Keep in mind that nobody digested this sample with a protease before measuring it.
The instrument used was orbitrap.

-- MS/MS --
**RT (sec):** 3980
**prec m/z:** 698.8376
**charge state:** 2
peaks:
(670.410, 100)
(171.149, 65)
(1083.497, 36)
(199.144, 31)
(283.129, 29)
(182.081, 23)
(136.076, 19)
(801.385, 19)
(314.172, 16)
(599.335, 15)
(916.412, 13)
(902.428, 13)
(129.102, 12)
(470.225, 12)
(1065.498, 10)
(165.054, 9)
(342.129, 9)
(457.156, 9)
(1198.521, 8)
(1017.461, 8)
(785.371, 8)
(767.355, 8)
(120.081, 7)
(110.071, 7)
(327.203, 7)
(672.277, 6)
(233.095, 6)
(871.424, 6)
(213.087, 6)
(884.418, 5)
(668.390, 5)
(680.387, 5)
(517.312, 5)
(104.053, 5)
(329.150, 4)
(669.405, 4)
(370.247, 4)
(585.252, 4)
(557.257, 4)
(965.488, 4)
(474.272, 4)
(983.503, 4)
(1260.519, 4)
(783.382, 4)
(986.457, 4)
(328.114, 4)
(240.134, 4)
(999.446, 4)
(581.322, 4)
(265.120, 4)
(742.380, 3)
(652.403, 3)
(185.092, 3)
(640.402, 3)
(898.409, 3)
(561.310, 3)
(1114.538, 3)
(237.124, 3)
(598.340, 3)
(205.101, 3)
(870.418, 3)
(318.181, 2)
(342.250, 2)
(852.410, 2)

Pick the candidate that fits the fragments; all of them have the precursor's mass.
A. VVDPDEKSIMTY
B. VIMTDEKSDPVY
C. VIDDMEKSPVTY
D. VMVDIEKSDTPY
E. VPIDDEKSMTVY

A - VVDPDEKSIMTY.

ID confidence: 99%
Peak annotations: 104.053 [Imm-M], 136.076 [Imm-Y], 171.149 [a2], 182.081 [y1], 185.092 [int DP-28], 199.144 [b2], 205.101 [int MT-28], 213.087 [int DP], 233.095 [int MT], 265.120 [y2-18], 283.129 [y2], 314.172 [b3], 328.114 [int DPD], 342.129 [int PDE], 457.156 [int DPDE], 470.225 [int PDEK], 557.257 [int PDEKS], 742.380 [y6], 783.382 [b7], 852.410 [b8-18], 870.418 [b8], 871.424 [y7], 965.488 [b9-18], 983.503 [b9], 986.457 [y8], 1065.498 [y9-18], 1083.497 [y9], 1114.538 [b10], 1198.521 [y10]